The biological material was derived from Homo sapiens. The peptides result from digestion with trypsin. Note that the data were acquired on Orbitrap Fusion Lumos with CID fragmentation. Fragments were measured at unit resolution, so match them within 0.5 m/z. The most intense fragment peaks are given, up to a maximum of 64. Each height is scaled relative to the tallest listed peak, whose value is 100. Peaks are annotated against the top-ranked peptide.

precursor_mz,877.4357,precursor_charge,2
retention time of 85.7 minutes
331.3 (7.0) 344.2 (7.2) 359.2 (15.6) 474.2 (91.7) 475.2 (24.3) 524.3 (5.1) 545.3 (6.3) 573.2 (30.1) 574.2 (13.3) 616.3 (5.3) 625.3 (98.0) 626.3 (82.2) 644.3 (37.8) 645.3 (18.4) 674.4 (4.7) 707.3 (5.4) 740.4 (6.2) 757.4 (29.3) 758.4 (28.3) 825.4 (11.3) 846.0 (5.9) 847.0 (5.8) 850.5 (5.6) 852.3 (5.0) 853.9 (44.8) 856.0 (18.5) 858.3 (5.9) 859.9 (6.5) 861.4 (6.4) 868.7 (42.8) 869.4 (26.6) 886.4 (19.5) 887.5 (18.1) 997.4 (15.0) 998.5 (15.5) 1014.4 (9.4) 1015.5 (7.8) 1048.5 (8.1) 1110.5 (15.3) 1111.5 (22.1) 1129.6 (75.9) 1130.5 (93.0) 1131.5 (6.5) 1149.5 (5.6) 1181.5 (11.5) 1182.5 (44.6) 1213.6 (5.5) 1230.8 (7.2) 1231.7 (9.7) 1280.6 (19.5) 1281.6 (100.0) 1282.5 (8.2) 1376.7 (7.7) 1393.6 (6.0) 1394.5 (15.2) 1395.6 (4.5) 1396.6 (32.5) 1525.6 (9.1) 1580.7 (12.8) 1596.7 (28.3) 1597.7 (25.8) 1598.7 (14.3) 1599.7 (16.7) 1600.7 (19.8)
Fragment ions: 524.3 [y3] | 625.3 [y4] | 740.4 [y5] | 997.4 [y7] | 1110.5 [y8] | 1181.5 [y9] | 1280.6 [y10] | 359.2 [b1] | 474.2 [b2] | 573.2 [b3] | 644.3 [b4] | 757.4 [b5] | 886.4 [b6] | 1014.4 [b7] | 1129.6 [b8] | 1393.6 [b10] | 344.2 [y2-NH3] | 850.5 [y6-H2O] | 1111.5 [b8-H2O] | 1213.6 [b9-NH3] | 1376.7 [b10-NH3] | 331.3 [a1] | 545.3 [a3] | 616.3 [a4] | 868.7 [prec-H2O++] | 475.2 [b2 iso1] | 574.2 [b3 iso1] | 645.3 [b4 iso1]
Shortlist:
1) (tmt)-EDVALEQDTYWR | secure, 99%
PTMs: a TMT 6/10/11-plex tag on the N-terminus
Calculated monoisotopic mass: 1752.8522 Da
Precursor error: +2.7 ppm
Matched intensity: 46%
Backbone bonds with an ion: 10 of 11
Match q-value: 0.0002
Taxon: Homo sapiens
Measured neutral mass: 1752.857 Da